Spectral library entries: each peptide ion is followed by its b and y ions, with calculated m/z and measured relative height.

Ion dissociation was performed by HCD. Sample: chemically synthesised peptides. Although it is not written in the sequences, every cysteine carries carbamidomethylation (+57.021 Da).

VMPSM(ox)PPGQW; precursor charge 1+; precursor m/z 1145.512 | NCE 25
231.1162 1 b2
415.2010 1 b4
487.2299 2 y4
562.2364 2 b5
584.2827 100 y5
659.2891 3 b6
731.3181 5 y6
813.3633 1 b8
915.4029 51 y8
941.4219 9 b9
1046.4434 1 y9

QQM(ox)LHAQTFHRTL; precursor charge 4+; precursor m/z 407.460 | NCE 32
132.1019 1 y1
257.1244 2 b2
263.6584 27 y4 2+
337.1927 6 y5 2+
370.8650 30 y9 3+
387.7165 7 y6 2+
389.2507 34 y3
408.5596 6 y10 3+
451.7458 2 y7 2+
457.5714 2 y11 3+
487.2643 22 y8 2+
499.2456 14 b12 3+
526.3096 100 y4
555.7938 28 y9 2+
612.3358 4 y10 2+
673.3780 27 y5
774.4257 30 y6
902.4843 9 y7
973.5214 13 y8

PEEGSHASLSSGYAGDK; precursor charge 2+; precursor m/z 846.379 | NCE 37
147.1128 53 y1
227.1026 69 b2
262.1397 45 y2
319.1612 88 y3
356.1452 29 b3
390.1983 100 y4
413.1667 12 b4
500.1987 8 b5
553.2617 23 y5
596.7833 23 y12 2+
610.2831 45 y6
637.2576 44 b6
640.2993 7 y13 2+
697.3151 34 y7
708.2947 31 b7
733.3313 12 y15 2+
784.3472 49 y8
795.3268 12 b8
897.4312 19 y9
908.4108 22 b9
984.4633 57 y10
1055.5004 62 y11
1139.4963 23 b12
1192.5593 23 y12
1302.5597 8 b13